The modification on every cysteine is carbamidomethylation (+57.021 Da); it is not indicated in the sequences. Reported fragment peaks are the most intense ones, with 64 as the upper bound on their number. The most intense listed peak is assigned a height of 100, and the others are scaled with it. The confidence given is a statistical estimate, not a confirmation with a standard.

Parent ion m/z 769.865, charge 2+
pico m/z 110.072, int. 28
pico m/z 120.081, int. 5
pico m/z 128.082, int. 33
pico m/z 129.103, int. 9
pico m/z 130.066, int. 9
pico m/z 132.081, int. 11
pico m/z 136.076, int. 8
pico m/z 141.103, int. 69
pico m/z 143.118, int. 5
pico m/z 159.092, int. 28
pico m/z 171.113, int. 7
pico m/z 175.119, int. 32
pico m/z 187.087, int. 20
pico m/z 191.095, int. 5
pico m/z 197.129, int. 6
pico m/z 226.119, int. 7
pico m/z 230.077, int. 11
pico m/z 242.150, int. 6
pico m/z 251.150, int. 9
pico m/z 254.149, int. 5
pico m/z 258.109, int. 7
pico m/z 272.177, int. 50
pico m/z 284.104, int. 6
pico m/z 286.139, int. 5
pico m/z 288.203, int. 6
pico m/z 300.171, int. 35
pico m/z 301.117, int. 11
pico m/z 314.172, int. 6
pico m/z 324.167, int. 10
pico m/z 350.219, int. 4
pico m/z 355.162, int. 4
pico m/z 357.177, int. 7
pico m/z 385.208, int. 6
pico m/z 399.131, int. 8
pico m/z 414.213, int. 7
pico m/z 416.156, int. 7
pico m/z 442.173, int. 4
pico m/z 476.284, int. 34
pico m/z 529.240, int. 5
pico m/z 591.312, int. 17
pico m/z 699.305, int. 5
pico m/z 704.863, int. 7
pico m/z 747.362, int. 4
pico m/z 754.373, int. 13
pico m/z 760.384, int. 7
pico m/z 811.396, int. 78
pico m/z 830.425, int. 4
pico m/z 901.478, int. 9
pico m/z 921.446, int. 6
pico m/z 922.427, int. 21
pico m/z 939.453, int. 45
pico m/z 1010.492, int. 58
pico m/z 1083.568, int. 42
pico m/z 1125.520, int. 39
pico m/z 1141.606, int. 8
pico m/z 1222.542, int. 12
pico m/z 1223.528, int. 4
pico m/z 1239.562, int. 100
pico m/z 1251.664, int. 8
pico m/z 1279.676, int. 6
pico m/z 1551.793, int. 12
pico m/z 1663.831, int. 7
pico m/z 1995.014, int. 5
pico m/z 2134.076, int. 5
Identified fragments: {"1239.562": "y11+", "811.396": "y7+", "1010.492": "y9+", "272.177": "a2+", "939.453": "y8+", "1125.520": "y10+", "300.171": "b2+", "476.284": "y4+", "175.119": "y1+", "159.092": "immonium W", "922.427": "y8-NH3+", "591.312": "y5+", "754.373": "y6+", "1222.542": "y11-NH3+", "230.077": "internal-ND", "301.117": "internal-NDA", "136.076": "immonium Y", "416.156": "internal-WND", "414.213": "b3+", "288.203": "y2+", "921.446": "y8-H2O+", "529.240": "b4+"}
Plausible peptides:
1. LWNDAQGYDSTLR - 0.99
Molecular formula: C67H99N19O23 | Theoretical neutral mass: 1537.7161 Da | Bonds covered: 10 of 12 | Taxon: Streptomyces rimosus | Order not fixed by the main ion series: L1-W2, S10-T11

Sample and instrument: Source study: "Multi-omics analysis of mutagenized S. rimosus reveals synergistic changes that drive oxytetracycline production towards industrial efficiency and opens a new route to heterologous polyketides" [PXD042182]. Organism of origin: Streptomyces rimosus subsp. rimosus. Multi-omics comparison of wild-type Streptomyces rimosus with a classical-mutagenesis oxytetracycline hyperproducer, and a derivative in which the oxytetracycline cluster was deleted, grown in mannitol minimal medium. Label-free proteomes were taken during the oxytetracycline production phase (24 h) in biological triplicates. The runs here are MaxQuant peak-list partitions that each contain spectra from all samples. Glass-bead lysis in ammonium bicarbonate, trifluoroethanol, DTT/iodoacetamide, trypsin digestion, SepPak cleanup; nanoLC C18 67 min gradient on Q Exactive Plus, data-dependent top 10 HCD; MaxQuant label-free quantification. Recorded for this sample: material: cells. The proteins were cleaved with trypsin. Fragments with a clear isotope pattern were recalculated as singly charged ions.